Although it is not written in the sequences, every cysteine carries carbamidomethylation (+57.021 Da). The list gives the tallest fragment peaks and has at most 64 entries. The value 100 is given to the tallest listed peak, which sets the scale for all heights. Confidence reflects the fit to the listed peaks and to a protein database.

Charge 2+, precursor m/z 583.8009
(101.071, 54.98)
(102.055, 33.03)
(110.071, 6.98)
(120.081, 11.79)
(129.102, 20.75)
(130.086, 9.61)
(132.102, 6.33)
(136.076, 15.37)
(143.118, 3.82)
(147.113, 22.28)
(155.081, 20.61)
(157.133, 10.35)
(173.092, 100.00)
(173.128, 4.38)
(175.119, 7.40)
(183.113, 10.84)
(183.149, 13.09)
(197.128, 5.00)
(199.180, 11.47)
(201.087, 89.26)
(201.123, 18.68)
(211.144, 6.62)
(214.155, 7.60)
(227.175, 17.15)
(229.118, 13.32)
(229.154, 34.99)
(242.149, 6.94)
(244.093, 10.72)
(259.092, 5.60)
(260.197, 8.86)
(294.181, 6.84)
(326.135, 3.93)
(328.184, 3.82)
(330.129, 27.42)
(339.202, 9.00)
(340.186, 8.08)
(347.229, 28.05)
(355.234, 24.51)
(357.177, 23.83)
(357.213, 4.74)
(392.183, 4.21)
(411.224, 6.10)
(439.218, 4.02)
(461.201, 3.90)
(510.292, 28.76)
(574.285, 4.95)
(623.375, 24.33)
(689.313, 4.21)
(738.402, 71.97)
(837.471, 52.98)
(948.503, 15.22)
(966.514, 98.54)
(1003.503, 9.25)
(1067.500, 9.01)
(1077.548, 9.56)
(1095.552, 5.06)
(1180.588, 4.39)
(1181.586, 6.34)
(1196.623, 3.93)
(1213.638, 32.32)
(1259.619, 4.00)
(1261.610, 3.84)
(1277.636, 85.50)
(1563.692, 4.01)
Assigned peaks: 147.113: y1 +K; 260.197: y2 +L; 347.229: y3 +S; 510.292: y4 +Y; 623.375: y5 +L; 738.402: y6 +D; 837.471: y7 +V; 966.514: y8 +E; 1095.552: y9 +E; 201.087: b2 +AE; 330.129: b3 +E; 129.102: y1-H2O; 130.086: y1-NH3; 948.503: y8-H2O; 1077.548: y9-H2O; 173.092: a2; 173.128: int SL-CO; 183.113: int SL-H2O; 201.123: int SL; 229.118: int EV; 259.092: int EE; 328.184: int VDL; 392.183: int DLY; 102.055: imm. E; 136.076: imm. Y
Leading candidate: AEEVDLYSLK, 99%
Mods: none
Chemical formula: C52H83N11O19
Calculated monoisotopic mass: 1165.5867 Da
Mass error: +0.5 ppm
Explained intensity: 59%
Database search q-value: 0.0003
Measured neutral mass: 1165.587 Da
Stretches of unproven order: none

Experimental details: The origin of the sample is Nicotiana benthamiana. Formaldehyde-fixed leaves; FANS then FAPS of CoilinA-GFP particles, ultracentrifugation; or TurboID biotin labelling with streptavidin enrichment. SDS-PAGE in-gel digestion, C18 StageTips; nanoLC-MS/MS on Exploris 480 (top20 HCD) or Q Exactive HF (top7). Sample conditions: material: leaf nuclear fractions and isolated Cajal bodies; extract: fluorescence-activated sorted nuclei and particles, crosslink reversed; method: label-free, Orbitrap Exploris 480, top20 HCD; pooled peak list. The protease here was trypsin. Charge deconvolution was applied to those fragments whose charge was readable.